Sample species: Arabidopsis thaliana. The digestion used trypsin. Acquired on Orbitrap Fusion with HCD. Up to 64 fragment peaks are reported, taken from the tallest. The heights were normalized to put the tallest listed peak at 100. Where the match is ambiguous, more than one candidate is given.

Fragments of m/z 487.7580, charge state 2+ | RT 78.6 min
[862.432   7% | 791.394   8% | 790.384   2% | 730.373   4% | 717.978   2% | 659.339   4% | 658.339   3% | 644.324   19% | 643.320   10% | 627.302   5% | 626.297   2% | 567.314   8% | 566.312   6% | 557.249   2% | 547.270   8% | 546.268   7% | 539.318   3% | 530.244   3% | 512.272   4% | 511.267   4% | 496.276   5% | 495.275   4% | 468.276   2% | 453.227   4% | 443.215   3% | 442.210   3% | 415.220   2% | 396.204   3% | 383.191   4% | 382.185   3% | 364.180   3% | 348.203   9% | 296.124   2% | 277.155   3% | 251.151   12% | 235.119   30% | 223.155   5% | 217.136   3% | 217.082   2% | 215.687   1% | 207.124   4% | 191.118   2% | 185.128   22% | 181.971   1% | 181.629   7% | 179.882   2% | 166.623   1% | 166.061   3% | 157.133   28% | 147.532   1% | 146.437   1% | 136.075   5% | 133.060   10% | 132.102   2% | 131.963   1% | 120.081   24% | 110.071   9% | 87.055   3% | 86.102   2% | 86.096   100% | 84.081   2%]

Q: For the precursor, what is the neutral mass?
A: Using (m/z − 1.00728) × 2, the mass is 973.501 Da.

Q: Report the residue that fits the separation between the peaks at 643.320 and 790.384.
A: A residue mass of 147.068, that of phenylalanine (F), matches the observed gap of 147.064.

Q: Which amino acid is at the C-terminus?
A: Asparagine (N).

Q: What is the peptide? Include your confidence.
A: {"IAFPHLYN": "99%"}

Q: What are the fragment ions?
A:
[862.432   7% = ? | 791.394   8% = ? | 790.384   2% = y6 | 730.373   4% = ? | 717.978   2% = ? | 659.339   4% = ? | 658.339   3% = ? | 644.324   19% = ? | 643.320   10% = y5 | 627.302   5% = ? | 626.297   2% = y5-NH3 | 567.314   8% = ? | 566.312   6% = b5 | 557.249   2% = ? | 547.270   8% = ? | 546.268   7% = y4 | 539.318   3% = ? | 530.244   3% = ? | 512.272   4% = ? | 511.267   4% = int PHLY | 496.276   5% = ? | 495.275   4% = int FPHL | 468.276   2% = ? | 453.227   4% = int AFPH | 443.215   3% = ? | 442.210   3% = ? | 415.220   2% = ? | 396.204   3% = ? | 383.191   4% = ? | 382.185   3% = int FPH | 364.180   3% = ? | 348.203   9% = int PHL | 296.124   2% = y2 | 277.155   3% = int LY | 251.151   12% = int HL | 235.119   30% = int PH | 223.155   5% = int HL-CO | 217.136   3% = ? | 217.082   2% = ? | 215.687   1% = ? | 207.124   4% = int PH-CO | 191.118   2% = ? | 185.128   22% = b2 | 181.971   1% = ? | 181.629   7% = ? | 179.882   2% = ? | 166.623   1% = ? | 166.061   3% = ? | 157.133   28% = a2 | 147.532   1% = ? | 146.437   1% = ? | 136.075   5% = immonium Y | 133.060   10% = y1 | 132.102   2% = ? | 131.963   1% = ? | 120.081   24% = immonium F | 110.071   9% = immonium H | 87.055   3% = immonium N | 86.102   2% = ? | 86.096   100% = immonium L/I | 84.081   2% = ?]

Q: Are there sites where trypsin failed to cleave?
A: No missed sites.